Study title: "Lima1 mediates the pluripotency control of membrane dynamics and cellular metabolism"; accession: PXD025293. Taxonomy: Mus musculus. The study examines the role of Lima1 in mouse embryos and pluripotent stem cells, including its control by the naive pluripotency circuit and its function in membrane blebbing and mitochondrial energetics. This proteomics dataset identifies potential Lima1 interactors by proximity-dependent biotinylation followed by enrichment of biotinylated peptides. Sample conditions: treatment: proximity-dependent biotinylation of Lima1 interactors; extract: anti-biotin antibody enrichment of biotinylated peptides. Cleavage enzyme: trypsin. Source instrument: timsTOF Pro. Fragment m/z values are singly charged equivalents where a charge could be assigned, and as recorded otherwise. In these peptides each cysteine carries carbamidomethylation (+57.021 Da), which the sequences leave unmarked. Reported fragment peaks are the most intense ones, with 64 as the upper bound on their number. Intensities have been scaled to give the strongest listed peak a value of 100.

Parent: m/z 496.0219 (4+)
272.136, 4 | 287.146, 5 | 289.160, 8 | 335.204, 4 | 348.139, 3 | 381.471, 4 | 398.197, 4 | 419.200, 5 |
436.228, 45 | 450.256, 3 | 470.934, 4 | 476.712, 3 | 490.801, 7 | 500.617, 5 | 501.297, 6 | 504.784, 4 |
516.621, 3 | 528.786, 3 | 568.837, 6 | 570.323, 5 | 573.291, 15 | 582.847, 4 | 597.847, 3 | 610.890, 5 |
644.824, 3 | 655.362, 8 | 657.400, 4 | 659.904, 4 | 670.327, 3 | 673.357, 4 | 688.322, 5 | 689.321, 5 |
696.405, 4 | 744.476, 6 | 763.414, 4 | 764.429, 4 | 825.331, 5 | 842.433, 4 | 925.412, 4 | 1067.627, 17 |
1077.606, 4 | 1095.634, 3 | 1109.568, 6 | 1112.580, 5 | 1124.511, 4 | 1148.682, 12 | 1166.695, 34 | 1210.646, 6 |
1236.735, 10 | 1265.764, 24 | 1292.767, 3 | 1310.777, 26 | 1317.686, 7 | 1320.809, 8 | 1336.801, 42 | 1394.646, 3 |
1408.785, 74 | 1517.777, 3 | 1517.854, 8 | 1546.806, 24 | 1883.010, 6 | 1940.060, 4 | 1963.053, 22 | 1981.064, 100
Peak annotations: no assignments
Likeliest peptide: unassigned
Precursor neutral mass: 1980.058 Da